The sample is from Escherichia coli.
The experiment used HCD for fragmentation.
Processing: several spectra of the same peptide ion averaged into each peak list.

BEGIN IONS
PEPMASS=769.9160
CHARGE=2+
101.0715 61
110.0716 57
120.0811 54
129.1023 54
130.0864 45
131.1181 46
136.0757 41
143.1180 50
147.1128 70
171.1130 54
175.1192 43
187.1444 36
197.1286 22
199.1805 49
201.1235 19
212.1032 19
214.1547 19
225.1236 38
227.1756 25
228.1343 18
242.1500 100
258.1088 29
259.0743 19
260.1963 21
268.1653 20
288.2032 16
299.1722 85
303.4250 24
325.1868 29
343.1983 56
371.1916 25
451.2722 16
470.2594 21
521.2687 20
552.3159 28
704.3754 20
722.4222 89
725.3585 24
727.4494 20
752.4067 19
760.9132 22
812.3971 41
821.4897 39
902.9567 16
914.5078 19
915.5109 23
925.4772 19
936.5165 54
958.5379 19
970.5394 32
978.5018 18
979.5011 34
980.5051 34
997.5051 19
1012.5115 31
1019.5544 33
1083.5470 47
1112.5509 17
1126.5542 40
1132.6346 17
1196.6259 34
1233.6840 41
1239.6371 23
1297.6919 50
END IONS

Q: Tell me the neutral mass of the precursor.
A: Multiplying (m/z − 1.00728) by 2 gives a neutral mass of 1537.817 Da.

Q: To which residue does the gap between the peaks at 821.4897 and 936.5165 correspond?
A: Taking the difference yields 115.0268, in agreement with aspartate (D), residue mass 115.0269.

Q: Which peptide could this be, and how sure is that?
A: LQTLM[Oxidation]DVGLTYIR
Chance of being right: 99%

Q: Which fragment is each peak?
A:
175.1192	y1
288.2032	y2
451.2722	y3
552.3159	y4
722.4222	y6
821.4897	y7
936.5165	y8
1083.5470	y9
1196.6259	y10
1297.6919	y11
242.1500	b2
343.1983	b3
1019.5544	y9-CH4SO
1132.6346	y10-CH4SO
1233.6840	y11-CH4SO
704.3754	y12-H2O++
225.1236	b2-NH3
325.1868	b3-H2O
214.1547	a2
760.9132	precursor-H2O++
101.0715	Imm-Q
136.0757	Imm-Y

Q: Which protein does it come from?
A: UvrABC system protein A (uvrA, P0A698), residues 810 to 822.

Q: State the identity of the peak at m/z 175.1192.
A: The ion y1 gives the peak at m/z 175.1192; it corresponds to the last residue (R), charge 1+.